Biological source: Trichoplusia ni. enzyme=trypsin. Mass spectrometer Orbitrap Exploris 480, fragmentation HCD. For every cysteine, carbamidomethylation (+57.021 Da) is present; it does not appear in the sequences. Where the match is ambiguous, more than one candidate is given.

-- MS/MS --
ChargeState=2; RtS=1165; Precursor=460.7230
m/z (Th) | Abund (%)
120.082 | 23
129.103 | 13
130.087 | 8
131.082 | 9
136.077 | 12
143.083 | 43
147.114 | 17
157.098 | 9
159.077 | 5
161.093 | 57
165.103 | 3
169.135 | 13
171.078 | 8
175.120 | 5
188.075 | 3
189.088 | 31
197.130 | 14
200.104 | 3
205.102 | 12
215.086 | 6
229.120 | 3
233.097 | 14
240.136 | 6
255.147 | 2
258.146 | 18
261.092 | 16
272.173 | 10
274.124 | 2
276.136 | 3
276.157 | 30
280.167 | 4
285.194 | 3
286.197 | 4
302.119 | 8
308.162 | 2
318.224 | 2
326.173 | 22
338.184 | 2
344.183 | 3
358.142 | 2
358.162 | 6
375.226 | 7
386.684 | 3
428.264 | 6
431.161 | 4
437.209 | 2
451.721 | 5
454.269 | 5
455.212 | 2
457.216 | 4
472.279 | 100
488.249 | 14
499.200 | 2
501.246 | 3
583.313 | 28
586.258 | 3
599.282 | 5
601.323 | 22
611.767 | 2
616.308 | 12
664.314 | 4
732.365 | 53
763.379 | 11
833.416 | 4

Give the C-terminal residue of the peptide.
K, lysine.

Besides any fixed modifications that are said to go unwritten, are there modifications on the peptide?
No modifications to list.

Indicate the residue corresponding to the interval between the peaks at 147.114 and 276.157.
Delta = 129.043; match: glutamate (E) (residue mass 129.043).

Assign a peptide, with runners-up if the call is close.
* STMEPVEK | high, 99%

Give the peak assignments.
* 129.10 = y1-18
* 130.09 = y1-17
* 147.11 = y1
* 161.09 = a2
* 169.14 = int PV-28
* 171.08 = b2-18
* 189.09 = b2
* 197.13 = int PV
* 205.10 = int TM-28
* 215.09 = int TM-18
* 229.12 = int VE
* 233.10 = int TM
* 258.15 = y2-18
* 261.09 = int ME
* 276.16 = y2
* 302.12 = b3-18
* 308.16 = int EPV-18
* 326.17 = int EPV
* 375.23 = y3
* 431.16 = b4-18
* 451.72 = parent-18^2
* 454.27 = y4-18
* 457.22 = int MEPV
* 472.28 = y4
* 583.31 = y5-18
* 601.32 = y5
* 732.37 = y6
* 833.42 = y7

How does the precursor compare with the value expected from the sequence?
The calculated m/z comes out at 460.7233, for an error of -0.7 ppm.